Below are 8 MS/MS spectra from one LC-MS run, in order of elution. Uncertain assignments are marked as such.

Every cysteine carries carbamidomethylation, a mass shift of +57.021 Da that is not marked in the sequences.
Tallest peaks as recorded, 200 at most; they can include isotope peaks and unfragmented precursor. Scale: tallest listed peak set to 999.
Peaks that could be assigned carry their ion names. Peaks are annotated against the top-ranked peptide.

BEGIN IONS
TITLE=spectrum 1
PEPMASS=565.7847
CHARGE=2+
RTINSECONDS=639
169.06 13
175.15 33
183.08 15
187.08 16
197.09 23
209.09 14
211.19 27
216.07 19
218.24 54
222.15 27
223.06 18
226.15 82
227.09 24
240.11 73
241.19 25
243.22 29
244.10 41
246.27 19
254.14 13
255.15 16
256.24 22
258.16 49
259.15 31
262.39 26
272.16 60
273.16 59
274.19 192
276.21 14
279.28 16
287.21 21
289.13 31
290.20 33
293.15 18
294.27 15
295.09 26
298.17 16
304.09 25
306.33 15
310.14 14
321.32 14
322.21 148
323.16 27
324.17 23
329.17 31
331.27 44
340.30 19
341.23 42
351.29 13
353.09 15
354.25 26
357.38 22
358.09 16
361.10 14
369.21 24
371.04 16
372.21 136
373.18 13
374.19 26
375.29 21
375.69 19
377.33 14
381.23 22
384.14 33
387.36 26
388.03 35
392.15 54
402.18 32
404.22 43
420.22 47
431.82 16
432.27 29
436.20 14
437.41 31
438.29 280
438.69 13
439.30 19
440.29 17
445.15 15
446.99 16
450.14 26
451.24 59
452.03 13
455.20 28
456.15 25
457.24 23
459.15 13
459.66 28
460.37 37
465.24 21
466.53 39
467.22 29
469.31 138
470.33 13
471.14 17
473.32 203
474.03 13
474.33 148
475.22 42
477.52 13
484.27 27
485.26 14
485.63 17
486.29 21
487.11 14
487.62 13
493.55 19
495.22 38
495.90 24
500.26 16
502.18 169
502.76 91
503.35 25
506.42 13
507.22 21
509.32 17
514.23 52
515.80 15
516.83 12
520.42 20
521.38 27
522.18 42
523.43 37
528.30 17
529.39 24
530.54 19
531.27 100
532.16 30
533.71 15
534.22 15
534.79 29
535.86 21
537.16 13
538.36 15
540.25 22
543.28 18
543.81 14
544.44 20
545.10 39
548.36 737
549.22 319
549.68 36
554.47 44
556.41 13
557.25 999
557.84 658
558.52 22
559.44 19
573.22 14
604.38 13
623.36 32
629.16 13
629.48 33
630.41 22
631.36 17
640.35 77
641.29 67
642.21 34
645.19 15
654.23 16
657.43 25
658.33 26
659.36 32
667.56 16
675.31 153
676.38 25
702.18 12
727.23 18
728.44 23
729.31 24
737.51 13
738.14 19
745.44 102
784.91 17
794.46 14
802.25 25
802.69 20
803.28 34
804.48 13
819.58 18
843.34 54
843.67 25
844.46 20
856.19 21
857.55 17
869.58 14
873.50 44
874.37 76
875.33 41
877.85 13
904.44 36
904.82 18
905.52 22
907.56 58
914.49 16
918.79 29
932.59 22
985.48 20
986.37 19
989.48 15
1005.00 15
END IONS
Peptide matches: no peptide assigned

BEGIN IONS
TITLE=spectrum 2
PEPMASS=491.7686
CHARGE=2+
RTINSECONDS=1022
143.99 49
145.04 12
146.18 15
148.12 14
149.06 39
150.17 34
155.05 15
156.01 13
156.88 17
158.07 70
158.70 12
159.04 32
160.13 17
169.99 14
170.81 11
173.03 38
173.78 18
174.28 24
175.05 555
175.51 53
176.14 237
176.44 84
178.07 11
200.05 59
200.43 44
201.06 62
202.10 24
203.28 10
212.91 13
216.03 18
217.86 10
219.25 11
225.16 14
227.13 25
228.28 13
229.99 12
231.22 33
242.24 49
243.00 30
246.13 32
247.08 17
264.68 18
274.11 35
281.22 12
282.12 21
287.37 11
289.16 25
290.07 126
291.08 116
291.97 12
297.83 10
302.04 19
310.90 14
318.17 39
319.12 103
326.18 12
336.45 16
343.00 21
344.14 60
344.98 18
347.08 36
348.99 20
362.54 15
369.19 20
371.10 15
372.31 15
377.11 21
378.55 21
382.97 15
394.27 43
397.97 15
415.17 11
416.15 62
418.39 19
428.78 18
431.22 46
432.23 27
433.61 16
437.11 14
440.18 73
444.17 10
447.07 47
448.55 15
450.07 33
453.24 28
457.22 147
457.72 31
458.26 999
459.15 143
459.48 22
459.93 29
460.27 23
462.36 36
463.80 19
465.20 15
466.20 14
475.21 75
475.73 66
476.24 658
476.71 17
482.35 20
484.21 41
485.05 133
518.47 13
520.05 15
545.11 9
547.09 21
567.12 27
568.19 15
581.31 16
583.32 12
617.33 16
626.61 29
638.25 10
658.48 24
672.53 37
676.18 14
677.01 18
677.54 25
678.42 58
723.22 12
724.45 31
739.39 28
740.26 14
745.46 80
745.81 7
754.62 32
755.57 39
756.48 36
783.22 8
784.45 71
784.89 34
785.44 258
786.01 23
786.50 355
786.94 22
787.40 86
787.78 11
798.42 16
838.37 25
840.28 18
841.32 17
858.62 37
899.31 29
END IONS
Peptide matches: unidentified

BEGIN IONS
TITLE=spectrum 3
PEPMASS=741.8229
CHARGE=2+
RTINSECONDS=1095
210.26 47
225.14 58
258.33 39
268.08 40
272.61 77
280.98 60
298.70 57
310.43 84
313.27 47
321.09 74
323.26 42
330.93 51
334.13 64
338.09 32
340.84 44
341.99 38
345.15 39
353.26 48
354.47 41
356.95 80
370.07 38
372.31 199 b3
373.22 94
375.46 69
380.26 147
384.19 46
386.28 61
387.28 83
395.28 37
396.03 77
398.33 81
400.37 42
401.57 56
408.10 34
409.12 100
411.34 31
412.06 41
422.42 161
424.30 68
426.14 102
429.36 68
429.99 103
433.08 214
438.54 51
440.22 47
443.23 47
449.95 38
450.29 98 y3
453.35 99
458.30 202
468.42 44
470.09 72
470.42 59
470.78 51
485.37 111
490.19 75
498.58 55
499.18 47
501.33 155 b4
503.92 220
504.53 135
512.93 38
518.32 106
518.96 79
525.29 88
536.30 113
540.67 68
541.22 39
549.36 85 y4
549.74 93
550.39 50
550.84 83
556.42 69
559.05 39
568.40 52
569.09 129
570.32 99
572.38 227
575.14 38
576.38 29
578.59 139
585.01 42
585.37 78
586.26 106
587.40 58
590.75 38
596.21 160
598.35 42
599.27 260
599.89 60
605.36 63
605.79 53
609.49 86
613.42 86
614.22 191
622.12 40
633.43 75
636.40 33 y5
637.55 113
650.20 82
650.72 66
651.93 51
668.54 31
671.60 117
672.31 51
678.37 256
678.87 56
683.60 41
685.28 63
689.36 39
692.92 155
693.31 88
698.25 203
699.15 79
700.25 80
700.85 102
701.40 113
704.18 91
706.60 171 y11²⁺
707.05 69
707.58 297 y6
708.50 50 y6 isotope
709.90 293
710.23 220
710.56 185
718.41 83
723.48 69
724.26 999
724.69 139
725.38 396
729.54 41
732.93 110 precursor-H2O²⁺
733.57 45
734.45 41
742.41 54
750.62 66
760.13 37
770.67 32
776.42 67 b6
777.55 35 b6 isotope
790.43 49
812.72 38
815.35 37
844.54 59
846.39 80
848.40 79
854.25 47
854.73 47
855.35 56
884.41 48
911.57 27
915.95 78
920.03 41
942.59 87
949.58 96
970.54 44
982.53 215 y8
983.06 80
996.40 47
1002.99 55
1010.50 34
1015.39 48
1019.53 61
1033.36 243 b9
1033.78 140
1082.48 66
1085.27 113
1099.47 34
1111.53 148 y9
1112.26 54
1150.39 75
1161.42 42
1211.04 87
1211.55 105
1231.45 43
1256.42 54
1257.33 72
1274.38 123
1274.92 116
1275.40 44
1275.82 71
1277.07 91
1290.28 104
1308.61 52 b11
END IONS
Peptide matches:
- AHYEQM[Oxidation]ASVQM[Oxidation]R, 85%
- none of these, 15%
Calculated monoisotopic mass: 1481.6391 Da; Mass error: -5.3 ppm; Backbone bonds with an ion: 8 of 11

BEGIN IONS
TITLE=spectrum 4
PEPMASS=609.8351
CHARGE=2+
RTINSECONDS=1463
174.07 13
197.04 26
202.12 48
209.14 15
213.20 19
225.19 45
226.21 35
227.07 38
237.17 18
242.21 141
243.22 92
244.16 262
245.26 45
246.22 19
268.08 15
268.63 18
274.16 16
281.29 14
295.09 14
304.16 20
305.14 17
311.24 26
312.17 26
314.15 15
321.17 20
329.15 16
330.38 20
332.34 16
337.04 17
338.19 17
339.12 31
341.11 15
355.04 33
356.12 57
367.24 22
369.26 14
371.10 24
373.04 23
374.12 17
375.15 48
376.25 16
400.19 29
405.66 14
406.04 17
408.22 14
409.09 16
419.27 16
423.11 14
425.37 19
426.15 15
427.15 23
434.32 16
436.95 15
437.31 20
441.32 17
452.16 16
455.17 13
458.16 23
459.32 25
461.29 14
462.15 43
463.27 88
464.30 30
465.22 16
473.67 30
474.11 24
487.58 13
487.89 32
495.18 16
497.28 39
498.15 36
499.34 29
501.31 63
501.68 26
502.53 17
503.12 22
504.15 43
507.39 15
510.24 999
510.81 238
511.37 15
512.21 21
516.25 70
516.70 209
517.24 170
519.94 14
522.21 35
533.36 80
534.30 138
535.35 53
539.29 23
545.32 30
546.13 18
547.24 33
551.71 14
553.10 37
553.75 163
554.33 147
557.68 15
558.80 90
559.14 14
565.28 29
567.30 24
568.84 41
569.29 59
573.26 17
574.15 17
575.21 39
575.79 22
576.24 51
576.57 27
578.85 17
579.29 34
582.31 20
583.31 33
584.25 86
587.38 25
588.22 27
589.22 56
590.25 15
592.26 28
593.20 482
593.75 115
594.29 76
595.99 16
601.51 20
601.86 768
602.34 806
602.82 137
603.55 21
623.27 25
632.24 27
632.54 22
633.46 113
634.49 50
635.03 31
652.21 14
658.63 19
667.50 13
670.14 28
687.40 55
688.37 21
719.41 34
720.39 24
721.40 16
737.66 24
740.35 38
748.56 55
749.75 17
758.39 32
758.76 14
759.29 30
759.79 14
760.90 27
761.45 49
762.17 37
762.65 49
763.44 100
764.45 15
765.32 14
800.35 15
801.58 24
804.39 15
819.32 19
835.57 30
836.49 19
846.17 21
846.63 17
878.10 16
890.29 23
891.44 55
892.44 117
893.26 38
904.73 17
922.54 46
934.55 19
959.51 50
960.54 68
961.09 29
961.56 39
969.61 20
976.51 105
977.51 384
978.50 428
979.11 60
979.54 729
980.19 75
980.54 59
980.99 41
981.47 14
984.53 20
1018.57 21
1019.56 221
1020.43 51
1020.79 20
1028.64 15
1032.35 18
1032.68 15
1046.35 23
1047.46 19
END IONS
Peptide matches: unidentified

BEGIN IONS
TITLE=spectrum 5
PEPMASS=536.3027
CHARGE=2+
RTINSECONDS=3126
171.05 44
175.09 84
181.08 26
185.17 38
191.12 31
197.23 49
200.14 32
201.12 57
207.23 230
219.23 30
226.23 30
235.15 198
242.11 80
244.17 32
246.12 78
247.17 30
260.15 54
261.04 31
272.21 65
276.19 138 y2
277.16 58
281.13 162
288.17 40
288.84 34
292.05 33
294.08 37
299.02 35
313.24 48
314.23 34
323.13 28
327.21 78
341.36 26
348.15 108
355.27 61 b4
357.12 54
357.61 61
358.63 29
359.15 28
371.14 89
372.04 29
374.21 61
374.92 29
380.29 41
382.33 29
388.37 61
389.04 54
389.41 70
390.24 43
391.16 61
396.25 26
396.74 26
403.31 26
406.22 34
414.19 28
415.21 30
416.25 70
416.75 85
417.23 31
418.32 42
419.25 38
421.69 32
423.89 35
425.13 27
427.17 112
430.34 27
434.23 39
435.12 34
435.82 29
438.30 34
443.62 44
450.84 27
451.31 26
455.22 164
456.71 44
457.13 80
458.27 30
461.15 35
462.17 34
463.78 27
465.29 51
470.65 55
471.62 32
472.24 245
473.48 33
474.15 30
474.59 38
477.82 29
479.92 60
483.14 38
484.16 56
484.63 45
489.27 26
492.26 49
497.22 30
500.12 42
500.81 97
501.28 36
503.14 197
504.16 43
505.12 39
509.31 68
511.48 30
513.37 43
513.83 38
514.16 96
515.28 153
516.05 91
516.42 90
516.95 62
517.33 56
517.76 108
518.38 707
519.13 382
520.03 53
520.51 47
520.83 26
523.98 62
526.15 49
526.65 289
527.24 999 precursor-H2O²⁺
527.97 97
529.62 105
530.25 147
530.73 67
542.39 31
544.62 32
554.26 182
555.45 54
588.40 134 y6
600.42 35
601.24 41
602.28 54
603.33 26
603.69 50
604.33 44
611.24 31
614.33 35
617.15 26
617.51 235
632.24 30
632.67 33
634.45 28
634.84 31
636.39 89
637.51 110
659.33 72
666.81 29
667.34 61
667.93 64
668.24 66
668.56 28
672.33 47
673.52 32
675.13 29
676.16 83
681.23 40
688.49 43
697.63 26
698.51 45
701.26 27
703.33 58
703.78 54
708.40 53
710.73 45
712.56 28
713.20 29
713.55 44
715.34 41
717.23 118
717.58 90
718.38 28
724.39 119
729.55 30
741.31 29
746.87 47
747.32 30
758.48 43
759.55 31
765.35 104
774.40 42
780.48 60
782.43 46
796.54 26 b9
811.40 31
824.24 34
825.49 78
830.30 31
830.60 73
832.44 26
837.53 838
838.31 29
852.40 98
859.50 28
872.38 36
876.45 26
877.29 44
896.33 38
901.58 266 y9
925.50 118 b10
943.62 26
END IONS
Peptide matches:
- VAALEAAAVEK, 60%
- VAAIEAQLEK, 15%
- none of these, 25%
The fragments do not clearly separate these candidates.

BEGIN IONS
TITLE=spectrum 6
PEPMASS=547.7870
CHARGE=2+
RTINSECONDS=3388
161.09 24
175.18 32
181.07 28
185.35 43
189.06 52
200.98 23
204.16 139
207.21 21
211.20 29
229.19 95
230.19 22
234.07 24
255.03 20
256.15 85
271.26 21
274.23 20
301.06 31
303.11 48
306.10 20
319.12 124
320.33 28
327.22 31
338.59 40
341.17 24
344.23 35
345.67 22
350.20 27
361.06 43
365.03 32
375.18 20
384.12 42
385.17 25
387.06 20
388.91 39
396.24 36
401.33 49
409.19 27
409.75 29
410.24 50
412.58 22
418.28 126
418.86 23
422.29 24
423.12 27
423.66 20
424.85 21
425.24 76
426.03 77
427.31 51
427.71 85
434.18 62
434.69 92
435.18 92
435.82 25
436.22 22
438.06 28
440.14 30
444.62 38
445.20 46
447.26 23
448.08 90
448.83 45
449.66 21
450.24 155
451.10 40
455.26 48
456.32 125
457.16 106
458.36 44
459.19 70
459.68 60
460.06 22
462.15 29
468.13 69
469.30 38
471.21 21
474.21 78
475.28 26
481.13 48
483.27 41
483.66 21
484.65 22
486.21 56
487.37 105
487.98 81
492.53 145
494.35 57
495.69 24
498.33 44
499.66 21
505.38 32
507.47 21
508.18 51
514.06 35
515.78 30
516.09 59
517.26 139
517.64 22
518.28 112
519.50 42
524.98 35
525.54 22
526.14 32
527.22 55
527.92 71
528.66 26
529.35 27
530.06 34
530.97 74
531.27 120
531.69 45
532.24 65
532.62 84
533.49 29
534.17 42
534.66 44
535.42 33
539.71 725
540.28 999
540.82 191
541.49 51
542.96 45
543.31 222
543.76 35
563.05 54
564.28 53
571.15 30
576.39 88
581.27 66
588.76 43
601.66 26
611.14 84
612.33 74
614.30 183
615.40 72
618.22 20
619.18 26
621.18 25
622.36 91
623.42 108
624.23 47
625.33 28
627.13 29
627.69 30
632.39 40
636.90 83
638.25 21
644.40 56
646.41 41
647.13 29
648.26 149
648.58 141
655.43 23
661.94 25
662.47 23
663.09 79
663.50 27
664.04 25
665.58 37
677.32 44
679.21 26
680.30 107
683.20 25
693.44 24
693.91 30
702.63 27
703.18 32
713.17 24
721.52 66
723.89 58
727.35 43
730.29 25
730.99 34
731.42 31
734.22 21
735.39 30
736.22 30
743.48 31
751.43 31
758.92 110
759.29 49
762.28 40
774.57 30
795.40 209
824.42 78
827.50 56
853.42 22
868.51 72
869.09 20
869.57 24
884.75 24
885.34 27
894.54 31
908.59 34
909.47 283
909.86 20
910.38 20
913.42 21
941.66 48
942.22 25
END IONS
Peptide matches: not identified

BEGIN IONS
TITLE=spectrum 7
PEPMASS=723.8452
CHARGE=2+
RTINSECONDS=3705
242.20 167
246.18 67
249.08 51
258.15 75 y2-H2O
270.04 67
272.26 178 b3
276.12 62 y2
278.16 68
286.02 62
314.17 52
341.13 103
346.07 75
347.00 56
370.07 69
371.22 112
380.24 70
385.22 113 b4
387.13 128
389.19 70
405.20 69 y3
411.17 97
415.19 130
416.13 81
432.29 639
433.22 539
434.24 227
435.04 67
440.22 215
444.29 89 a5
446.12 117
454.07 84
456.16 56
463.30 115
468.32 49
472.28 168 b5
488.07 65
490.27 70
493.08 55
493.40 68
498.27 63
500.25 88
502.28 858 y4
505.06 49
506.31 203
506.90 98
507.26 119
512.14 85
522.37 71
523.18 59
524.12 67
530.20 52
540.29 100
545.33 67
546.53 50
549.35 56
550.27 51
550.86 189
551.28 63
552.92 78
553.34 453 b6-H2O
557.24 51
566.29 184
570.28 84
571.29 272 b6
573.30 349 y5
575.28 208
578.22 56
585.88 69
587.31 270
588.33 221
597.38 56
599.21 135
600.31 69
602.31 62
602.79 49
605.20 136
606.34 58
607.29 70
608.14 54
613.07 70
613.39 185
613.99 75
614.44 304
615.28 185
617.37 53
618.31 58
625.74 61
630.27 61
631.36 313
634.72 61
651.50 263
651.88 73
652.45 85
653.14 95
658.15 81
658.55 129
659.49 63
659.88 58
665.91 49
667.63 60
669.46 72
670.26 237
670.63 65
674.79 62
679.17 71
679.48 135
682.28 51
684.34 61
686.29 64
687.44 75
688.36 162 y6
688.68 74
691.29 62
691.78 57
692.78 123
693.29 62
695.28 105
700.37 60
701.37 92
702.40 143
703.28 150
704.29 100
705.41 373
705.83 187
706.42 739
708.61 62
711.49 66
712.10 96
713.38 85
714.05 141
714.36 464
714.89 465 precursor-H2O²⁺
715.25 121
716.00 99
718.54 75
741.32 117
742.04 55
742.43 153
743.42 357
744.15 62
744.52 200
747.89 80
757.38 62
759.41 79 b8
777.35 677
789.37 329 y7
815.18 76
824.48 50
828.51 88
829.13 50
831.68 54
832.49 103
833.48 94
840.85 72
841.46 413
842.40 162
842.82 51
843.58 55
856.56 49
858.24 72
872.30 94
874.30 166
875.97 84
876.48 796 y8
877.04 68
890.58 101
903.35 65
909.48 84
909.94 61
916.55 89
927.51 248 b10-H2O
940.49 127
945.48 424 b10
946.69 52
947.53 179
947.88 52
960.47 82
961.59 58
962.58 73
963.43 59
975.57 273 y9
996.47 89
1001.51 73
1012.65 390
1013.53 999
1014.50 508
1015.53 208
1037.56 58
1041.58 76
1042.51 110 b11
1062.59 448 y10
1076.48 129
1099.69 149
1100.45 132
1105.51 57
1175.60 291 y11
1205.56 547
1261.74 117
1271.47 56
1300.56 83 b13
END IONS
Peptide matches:
- DGVLSVSTDAPEEK, 98%
Calculated monoisotopic mass: 1445.6886 Da; Mass error: -8.8 ppm; Backbone bonds with an ion: 11 of 13

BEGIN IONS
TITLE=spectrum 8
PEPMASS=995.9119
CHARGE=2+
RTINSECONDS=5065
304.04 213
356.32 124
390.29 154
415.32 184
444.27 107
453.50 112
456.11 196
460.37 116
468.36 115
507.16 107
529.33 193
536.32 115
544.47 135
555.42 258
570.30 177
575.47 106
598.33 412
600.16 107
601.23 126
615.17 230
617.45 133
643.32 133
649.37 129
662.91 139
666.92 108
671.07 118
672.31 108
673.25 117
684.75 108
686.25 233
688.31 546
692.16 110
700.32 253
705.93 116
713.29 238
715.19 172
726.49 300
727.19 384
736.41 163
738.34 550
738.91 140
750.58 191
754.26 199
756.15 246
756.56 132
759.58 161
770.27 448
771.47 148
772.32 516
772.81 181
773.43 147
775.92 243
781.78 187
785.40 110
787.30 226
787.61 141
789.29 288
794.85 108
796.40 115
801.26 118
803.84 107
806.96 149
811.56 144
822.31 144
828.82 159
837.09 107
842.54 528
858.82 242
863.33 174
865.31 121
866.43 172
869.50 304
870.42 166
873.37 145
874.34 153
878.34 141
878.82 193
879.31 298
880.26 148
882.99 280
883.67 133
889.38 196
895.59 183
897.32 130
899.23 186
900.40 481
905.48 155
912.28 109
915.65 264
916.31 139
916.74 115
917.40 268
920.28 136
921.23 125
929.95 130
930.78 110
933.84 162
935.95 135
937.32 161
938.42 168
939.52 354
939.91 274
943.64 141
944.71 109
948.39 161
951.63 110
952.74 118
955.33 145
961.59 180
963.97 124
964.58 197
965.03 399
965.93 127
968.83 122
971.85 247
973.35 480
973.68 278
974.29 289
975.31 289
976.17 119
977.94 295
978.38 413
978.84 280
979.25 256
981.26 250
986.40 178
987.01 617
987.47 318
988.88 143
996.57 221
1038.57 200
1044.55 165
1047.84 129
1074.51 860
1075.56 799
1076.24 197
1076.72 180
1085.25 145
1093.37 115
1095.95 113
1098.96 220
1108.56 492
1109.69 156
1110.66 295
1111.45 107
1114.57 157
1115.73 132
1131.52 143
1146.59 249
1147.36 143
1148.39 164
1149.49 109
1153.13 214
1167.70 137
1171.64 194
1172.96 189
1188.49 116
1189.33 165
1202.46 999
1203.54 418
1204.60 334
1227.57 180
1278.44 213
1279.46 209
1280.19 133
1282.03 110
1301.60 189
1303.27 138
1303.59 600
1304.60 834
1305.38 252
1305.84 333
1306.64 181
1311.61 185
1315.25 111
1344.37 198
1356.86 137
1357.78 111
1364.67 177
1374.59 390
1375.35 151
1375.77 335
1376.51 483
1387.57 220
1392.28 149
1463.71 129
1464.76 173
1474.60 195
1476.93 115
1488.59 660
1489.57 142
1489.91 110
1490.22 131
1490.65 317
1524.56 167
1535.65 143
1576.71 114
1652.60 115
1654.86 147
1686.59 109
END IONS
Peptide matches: no peptide assigned

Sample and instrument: The sample was prepared from Prymnesium parvum. The sample: strain: 12B1; material: lyophilized cell pellet; extract: tryptic peptides (urea/SDS lysate). Enzymatic digestion was performed using trypsin. Fragmentation: CID; instrument: Orbitrap Fusion. The fragment scans are low resolution (about ±0.5 m/z).